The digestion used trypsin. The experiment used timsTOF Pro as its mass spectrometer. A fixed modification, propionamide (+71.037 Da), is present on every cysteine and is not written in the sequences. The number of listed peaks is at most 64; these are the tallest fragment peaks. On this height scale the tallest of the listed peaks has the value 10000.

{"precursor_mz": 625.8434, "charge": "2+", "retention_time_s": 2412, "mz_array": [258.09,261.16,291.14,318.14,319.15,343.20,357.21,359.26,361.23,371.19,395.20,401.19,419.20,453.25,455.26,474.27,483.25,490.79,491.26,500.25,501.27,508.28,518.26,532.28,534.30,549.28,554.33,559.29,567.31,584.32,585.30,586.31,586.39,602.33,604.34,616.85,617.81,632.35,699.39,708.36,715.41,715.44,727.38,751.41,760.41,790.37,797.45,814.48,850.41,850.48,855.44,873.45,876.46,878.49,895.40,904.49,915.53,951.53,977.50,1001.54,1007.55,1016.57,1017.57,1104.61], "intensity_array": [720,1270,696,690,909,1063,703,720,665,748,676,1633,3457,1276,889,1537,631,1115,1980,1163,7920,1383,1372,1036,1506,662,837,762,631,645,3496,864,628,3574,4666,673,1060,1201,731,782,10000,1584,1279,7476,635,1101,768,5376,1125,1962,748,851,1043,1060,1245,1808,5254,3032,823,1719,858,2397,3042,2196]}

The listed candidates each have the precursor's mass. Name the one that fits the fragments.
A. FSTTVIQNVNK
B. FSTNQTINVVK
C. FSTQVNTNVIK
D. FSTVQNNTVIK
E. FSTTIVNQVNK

A, that is, FSTTVIQNVNK.

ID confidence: 0.99
Identified fragments: 715.41 (y6), 814.48 (y7), 915.53 (y8), 602.33 (y5), 585.30 (y5-17), 419.20 (b4-18), 1017.57 (y9 13C), 1016.57 (y9), 474.27 (y4), 518.26 (b5-18), 261.16 (y2), 343.20 (y3-17), 455.26 (VIQN internal), 873.45 (b8-18), 797.45 (y7-17), 318.14 (b3-18)